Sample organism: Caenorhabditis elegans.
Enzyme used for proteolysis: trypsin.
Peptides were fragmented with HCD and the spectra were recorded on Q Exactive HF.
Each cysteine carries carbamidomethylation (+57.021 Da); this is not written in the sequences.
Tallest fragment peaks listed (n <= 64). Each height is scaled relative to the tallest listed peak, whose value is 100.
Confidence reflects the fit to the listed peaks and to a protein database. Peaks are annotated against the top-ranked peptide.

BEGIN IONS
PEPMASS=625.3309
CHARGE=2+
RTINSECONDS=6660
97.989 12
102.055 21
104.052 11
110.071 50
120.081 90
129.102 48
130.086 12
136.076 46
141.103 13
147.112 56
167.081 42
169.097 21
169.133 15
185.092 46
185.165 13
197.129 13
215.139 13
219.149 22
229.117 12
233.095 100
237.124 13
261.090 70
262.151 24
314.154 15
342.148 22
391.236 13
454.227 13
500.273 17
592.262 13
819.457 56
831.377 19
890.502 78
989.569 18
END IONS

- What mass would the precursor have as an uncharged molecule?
  1248.647 Da = 2 × (m/z − 1.00728).

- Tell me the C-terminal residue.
  Lysine, symbol K.

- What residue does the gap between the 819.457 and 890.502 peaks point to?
  The peaks are 71.045 apart, matching alanine (A) with residue mass 71.037.

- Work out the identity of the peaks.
  m/z 147.112: y1 +K
m/z 391.236: y3 +LM
m/z 819.457: y7
m/z 890.502: y8 +A
m/z 989.569: y9 +V
m/z 261.090: b2 +EM
m/z 129.102: y1-H2O
m/z 130.086: y1-NH3
m/z 342.148: b3-H2O
m/z 102.055: a1
m/z 233.095: a2
m/z 229.117: internal-DI
m/z 104.052: Imm-M

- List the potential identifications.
  EMVASDIILMK (confidence 99%)

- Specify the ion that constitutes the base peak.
  You are looking at a2 at m/z 233.095, which corresponds to the first 2 residues (EM), charge 1+, minus CO.

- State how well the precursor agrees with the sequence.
  The error is +1.2 ppm relative to the theoretical m/z of 625.3302.

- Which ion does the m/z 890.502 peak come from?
  m/z 890.502 is assigned as y8, that is, the last 8 residues (ASDIILMK), charge 1+.

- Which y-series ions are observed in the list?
  y1, y3, y7, y8 and y9.